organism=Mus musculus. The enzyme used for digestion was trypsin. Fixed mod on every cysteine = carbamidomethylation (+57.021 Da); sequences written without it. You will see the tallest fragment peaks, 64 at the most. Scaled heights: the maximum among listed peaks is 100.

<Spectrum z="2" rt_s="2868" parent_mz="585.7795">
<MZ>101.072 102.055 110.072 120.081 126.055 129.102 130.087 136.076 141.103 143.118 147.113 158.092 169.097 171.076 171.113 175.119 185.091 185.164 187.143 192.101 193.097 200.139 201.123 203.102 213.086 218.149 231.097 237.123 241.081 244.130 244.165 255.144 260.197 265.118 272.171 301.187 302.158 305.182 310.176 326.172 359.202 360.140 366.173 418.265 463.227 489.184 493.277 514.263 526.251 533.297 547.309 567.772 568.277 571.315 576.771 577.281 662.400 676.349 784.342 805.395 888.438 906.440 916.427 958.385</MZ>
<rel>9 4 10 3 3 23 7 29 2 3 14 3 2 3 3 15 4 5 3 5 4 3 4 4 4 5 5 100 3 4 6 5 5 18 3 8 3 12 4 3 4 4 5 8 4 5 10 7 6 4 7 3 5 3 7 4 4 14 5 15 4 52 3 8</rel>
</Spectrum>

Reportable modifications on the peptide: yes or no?
None.

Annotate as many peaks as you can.
y1 = 147.113 | y2 = 218.149 | y3 = 305.182 | y4 = 418.265 | y5 = 547.309 | y6 = 676.349 | y7 = 805.395 | y8 = 906.440 | b2 = 265.118 | y1-18 = 129.102 | y1-17 = 130.087 | y2-18 = 200.139 | y2-17 = 201.123 | y8-18 = 888.438 | y9-18^2+ = 526.251 | a2 = 237.123 | p-18^2+ = 576.771 | internal TE-28 = 203.102 | internal TE-18 = 213.086 | internal TE = 231.097 | internal TEE = 360.140 | internal TEEE = 489.184 | imm(E) = 102.055 | imm(Y) = 136.076

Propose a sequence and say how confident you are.
TYTEEELSAK
Conf.: secure, 99%
Alternatives: none

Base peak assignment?
That peak, m/z 237.123, is a2: the first 2 residues (TY), charge 1+, minus CO.